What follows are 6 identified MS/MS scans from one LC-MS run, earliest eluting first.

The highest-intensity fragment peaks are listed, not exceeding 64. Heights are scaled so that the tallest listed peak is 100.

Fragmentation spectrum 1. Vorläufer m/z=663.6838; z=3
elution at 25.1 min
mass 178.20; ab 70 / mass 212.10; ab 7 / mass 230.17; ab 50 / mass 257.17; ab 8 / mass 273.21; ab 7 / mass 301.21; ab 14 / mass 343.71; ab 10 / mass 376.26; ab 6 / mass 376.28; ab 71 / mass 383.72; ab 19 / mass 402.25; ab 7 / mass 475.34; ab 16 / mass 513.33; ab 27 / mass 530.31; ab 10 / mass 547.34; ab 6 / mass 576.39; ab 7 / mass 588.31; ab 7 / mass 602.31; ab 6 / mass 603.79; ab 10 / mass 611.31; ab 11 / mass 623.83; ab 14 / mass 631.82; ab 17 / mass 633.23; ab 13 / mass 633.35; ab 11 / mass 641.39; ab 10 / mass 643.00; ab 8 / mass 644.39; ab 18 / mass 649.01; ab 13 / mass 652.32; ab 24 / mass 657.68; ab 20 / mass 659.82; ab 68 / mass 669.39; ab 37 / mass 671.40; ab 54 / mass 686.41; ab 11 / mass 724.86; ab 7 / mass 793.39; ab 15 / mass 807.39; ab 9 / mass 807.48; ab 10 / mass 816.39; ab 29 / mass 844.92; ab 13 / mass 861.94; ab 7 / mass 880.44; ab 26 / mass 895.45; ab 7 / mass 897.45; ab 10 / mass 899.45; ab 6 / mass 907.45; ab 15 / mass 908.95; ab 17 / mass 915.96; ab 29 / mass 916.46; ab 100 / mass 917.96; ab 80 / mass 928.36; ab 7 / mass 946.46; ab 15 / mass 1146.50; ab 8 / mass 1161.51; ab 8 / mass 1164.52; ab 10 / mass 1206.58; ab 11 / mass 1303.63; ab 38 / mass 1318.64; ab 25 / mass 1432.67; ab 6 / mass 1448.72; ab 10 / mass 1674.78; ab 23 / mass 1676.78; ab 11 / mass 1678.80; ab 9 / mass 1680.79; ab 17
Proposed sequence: (+229.16)-ATQRPPYC(+57.02)DGTHK(+229.16)
Confidence: 99%
Matched peaks: y1 = 376.28, b9(2+) = 659.82, y4 = 671.40, tag ion = 230.17, y9 = 1303.63, b4-17 = 669.39, y2 = 513.33, b9 = 1318.64, y9(2+) = 652.32, precursor-18(3+) = 657.68, b5-17(2+) = 383.72, y6 = 946.46, b1 = 301.21, y12(2+) = 844.92, internal PPYC(+57.02)D = 633.23, b4 = 686.41, y8 = 1206.58, b4(2+) = 343.71, y8(2+) = 603.79, b3 = 530.31, b12(2+) = 807.39, y2(2+) = 257.17, b2 = 402.25, a1 = 273.21, b8(2+) = 602.31

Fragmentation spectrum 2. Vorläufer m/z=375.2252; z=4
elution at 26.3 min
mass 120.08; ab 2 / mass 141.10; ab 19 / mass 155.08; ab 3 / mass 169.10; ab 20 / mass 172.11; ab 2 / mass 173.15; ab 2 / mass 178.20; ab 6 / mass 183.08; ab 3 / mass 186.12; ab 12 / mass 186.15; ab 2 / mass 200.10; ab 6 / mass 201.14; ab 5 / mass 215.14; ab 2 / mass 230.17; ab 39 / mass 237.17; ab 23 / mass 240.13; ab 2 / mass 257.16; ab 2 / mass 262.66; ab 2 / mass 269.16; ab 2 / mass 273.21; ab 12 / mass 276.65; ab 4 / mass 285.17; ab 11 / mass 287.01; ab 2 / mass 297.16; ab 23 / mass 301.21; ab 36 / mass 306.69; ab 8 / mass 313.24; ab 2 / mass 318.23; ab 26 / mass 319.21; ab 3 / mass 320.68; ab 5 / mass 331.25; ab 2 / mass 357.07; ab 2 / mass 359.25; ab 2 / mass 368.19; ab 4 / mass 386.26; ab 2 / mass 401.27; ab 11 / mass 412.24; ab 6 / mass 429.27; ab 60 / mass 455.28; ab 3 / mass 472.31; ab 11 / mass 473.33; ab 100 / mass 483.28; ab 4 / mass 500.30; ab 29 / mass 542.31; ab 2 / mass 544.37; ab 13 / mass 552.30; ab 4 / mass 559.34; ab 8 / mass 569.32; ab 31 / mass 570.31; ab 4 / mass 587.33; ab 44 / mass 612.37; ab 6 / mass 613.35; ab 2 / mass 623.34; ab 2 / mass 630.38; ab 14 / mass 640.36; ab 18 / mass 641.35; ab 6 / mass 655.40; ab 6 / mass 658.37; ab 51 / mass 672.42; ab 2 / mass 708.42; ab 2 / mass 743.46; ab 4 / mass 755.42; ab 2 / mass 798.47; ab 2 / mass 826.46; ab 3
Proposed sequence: (+229.16)-AQASAPAQAPK(+229.16)
Confidence: 99%
Matched peaks: y2 = 473.33, b2 = 429.27, b5 = 658.37, b4 = 587.33, tag ion = 230.17, b1 = 301.21, b4-18 = 569.32, b3 = 500.30, internal PAQ = 297.16, y2(2+) = 237.17, internal AP = 169.10, internal AP-28 = 141.10, b5-18 = 640.36, a5 = 630.38, y3 = 544.37, a1 = 273.21, a3 = 472.31, a2 = 401.27, a4 = 559.34, b2-17 = 412.24, b5-17 = 641.35, internal QA = 200.10, y4-17 = 655.40, y5 = 743.46, b4-17 = 570.31, b3-17 = 483.28, internal APAQ = 368.19, b7 = 826.46, a7 = 798.47, y4 = 672.42, internal APA = 240.13, b6 = 755.42, internal QA-28 = 172.11, y1-17 = 359.25

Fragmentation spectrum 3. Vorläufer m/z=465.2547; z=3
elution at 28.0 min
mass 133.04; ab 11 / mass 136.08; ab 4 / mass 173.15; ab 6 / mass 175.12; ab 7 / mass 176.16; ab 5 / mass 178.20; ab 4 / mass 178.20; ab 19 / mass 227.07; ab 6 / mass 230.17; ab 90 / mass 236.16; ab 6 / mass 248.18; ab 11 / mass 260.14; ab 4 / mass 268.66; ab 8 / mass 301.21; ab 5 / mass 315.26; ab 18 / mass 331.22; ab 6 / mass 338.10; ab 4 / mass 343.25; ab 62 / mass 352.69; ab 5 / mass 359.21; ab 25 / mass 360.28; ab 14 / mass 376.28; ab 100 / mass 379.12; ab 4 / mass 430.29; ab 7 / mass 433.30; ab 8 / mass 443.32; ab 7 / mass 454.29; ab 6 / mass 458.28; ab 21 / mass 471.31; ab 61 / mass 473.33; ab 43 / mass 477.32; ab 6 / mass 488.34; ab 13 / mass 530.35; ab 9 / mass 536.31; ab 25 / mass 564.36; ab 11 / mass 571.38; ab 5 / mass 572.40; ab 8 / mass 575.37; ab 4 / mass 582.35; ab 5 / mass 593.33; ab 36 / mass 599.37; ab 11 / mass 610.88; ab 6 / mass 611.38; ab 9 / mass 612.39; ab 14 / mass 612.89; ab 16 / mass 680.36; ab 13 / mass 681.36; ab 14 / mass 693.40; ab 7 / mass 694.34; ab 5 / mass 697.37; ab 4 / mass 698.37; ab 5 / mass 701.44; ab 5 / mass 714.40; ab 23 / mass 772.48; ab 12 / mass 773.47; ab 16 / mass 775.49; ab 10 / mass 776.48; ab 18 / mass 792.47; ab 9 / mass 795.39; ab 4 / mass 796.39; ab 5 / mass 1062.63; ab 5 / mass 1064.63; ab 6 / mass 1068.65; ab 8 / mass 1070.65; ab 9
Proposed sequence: (+229.16)-IQQDSGC(+57.02)K(+229.16)
Confidence: 99%
Matched peaks: y1 = 376.28, tag ion = 230.17, b1 = 343.25, b2 = 471.31, y3 = 593.33, y2 = 536.31, b4 = 714.40, a1 = 315.26, y4 = 680.36, C(cam) immonium = 133.04, b3 = 599.37, y2(2+) = 268.66, a2 = 443.32, b2-17 = 454.29, a3 = 571.38, b3-17 = 582.35, b4-17 = 697.37, y2-17(2+) = 260.14, y5 = 795.39

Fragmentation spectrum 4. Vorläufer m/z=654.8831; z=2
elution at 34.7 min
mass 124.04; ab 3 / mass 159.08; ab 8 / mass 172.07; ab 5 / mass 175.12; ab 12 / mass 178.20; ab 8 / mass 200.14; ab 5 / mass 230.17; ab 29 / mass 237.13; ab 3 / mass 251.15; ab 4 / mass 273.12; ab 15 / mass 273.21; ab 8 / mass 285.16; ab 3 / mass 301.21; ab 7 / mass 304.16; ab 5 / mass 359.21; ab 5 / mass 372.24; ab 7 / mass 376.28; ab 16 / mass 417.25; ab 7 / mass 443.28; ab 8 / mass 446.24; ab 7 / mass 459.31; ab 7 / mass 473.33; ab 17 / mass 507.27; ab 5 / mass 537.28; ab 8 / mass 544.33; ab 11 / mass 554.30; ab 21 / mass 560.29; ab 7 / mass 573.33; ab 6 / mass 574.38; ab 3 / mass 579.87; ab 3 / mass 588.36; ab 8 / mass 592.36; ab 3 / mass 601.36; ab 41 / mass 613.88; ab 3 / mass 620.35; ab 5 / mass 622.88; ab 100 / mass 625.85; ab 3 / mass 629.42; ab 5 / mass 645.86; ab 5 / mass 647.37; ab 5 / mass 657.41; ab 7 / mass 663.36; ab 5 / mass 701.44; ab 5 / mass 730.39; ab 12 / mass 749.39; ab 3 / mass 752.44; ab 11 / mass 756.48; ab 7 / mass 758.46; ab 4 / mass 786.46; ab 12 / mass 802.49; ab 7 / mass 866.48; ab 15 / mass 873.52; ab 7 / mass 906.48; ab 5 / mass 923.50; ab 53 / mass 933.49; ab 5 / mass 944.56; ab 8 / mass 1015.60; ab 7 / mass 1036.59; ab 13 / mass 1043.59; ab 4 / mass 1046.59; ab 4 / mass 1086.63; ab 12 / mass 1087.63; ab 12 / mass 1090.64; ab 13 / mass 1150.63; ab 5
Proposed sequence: (+229.16)-AAATIEM(+15.99)K(+229.16)
Confidence: 90%
Matched peaks: precursor-64(2+) = 622.88, tag ion = 230.17, y1 = 376.28, y5 = 866.48, b6 = 786.46, b4 = 544.33, y3-64 = 588.36, a1 = 273.21, b3 = 443.28, y7-64 = 944.56, y6-64 = 873.52, b5 = 657.41, b1 = 301.21, b2 = 372.24, y2-64 = 459.31, y5-64 = 802.49, b7 = 933.49, a5 = 629.42, y4-64 = 701.44, a6 = 758.46

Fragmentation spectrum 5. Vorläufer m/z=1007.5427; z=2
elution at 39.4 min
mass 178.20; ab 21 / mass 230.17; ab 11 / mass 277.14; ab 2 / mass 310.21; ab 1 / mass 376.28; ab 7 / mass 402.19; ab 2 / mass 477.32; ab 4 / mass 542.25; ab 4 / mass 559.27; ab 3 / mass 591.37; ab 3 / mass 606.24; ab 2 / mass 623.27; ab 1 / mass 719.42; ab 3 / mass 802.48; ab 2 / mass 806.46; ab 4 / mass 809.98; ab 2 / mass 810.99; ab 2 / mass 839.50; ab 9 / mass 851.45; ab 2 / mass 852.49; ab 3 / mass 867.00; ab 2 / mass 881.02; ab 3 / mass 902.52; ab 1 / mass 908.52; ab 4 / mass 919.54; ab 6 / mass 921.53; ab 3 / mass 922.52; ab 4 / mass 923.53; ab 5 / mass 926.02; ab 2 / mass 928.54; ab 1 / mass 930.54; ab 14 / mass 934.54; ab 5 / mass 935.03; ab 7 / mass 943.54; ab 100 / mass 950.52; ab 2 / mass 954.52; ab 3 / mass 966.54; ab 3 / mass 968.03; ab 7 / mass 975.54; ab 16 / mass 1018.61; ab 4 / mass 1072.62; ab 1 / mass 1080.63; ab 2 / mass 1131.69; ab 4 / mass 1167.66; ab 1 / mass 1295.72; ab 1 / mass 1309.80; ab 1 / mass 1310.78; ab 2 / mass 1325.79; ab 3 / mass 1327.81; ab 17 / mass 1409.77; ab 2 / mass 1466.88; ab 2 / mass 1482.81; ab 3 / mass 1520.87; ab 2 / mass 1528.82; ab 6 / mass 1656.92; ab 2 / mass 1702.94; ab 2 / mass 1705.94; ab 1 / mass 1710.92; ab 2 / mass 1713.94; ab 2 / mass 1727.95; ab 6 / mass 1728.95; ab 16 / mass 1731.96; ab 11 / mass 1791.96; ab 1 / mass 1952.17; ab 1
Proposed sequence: (+42.01)-M(+15.99)M(+15.99)GHRPVLVLSQNTK(+229.16)
Confidence: 99%
Matched peaks: y10 = 1327.81, precursor-64(2+) = 975.54, tag ion = 230.17, y13(2+) = 839.50, y1 = 376.28, y6 = 919.54, y2 = 477.32, y5 = 806.46, y7 = 1018.61, y8 = 1131.69, y3 = 591.37, y4 = 719.42, y12(2+) = 810.99, y11-17 = 1466.88, y10-17 = 1310.78, y12-17(2+) = 802.48, y10-18 = 1309.80, y6-17 = 902.52, b5-64 = 623.27

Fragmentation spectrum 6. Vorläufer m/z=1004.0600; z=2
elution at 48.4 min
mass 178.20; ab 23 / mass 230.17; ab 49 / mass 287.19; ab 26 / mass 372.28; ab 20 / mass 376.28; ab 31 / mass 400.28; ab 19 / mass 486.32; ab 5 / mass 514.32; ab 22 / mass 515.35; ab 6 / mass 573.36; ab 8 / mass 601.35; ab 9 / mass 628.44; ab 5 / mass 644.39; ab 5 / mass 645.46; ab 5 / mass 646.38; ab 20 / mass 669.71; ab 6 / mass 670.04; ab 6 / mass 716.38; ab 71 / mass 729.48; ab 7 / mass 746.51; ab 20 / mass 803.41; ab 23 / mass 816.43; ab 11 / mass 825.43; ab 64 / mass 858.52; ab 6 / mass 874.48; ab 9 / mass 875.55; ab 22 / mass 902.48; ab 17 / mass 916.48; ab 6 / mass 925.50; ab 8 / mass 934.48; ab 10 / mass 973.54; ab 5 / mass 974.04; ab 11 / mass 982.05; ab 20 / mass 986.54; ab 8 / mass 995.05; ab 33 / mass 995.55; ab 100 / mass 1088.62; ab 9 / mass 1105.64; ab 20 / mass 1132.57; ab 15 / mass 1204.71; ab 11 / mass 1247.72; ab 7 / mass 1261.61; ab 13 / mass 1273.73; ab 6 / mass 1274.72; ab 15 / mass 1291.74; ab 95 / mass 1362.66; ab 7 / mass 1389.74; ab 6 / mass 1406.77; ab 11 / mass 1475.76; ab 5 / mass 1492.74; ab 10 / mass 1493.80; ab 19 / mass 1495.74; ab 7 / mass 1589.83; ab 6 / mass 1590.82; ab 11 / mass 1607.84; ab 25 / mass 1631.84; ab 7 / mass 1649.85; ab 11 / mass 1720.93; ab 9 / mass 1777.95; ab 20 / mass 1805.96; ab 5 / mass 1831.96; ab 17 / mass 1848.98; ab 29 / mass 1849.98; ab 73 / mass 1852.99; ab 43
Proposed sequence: (+229.16)-GLNSDSVTEETLRK(+229.16)
Confidence: 99%
Matched peaks: precursor-17(2+) = 995.55, y9 = 1291.74, b5 = 716.38, tag ion = 230.17, precursor-18(2+) = 995.05, y1 = 376.28, b1 = 287.19, y12 = 1607.84, b6 = 803.41, y5 = 875.55, b3 = 514.32, a2 = 372.28, y7 = 1105.64, y4 = 746.51, y9(2+) = 646.38, b2 = 400.28, y11 = 1493.80, b7 = 902.48, b9 = 1132.57, y9-17 = 1274.72, b10 = 1261.61, y10 = 1406.77, y8 = 1204.71, b13(2+) = 816.43, y12-17 = 1590.82, y7-17 = 1088.62, y13 = 1720.93, a7 = 874.48, b4 = 601.35, a4 = 573.36, y4-17 = 729.48, b11 = 1362.66, b13 = 1631.84, y9-18 = 1273.73, y10-17 = 1389.74, y5-17 = 858.52, y2-17 = 515.35, y12-18 = 1589.83, y3 = 645.46, y3-17 = 628.44, a3 = 486.32

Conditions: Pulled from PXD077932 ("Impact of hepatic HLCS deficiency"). Origin (species): Mus musculus. Sample conditions: run type: fraction series; material: liver; genotype: Hlcs floxed; time: 24 h fasted; tmt mix: eGFP-injected control and iCre-injected Hlcs liver knockout; fraction: 13. Cleavage enzyme: trypsin. Setup: Orbitrap Fusion Lumos, HCD.